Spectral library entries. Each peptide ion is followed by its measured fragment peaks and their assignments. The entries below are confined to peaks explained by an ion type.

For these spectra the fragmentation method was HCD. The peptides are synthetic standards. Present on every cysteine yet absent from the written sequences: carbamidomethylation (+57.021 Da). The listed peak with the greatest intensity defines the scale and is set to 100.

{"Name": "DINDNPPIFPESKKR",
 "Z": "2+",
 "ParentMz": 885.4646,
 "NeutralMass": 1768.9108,
 "mz_array": [1101.642, 1198.698, 744.438, 599.849, 201.123, 891.505, 175.119, 230.076, 229.118, 518.342, 343.160, 1004.591, 1312.735, 455.263, 446.256, 183.149, 211.144, 308.198, 344.120, 358.216, 551.327],
 "intensity_array": [100.0, 93.6, 83.6, 73.7, 66.3, 50.6, 38.3, 32.4, 28.6, 25.7, 22.5, 21.1, 18.2, 15.4, 14.7, 14.4, 13.7, 13.1, 11.9, 10.5, 10.4],
 "ion": ["y9", "y10", "y6", "y10^2", "a2", "y7", "y1", "ND internal", "b2", "y4", "b3", "y8", "y11", "PPIF internal", "y7^2", "PI-CO internal", "PI internal", "PPI internal", "NDN internal", "PIF internal", "y9^2"]}
ID confidence: 99%